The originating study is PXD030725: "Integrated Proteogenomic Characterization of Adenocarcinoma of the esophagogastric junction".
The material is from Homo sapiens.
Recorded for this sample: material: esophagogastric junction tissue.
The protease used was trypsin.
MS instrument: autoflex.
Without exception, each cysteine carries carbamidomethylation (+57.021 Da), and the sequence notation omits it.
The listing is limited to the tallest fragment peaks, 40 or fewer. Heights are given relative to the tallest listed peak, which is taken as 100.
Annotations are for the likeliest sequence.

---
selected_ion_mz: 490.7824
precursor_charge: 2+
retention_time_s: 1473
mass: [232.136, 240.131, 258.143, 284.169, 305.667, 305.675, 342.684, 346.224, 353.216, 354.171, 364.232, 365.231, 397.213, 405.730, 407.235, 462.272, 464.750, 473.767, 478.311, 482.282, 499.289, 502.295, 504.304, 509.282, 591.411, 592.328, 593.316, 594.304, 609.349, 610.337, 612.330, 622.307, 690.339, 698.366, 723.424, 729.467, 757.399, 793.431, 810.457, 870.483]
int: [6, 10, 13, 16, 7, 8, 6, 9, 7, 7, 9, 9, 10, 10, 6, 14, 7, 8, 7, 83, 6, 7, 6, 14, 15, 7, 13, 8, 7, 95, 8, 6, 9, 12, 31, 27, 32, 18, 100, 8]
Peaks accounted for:
- y4, 482.282
- y5, 610.337
- y5++, 305.675
- y6, 723.424
- y7, 810.457
- y7++, 405.730
- y8++, 462.272
- b3, 258.143
- b5, 499.289
- y5-NH3, 593.316
- y7-NH3, 793.431
- y7-NH3++, 397.213
- b3-H2O, 240.131
- b4-H2O, 353.216
First choice: GLSLQHIGR - 0.99
Matched intensity: 61% | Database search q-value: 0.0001 | Protein: ERI1 exoribonuclease 3 (ERI3, O43414) | Protein positions: 297-305 | Order taken from the database: H6-R9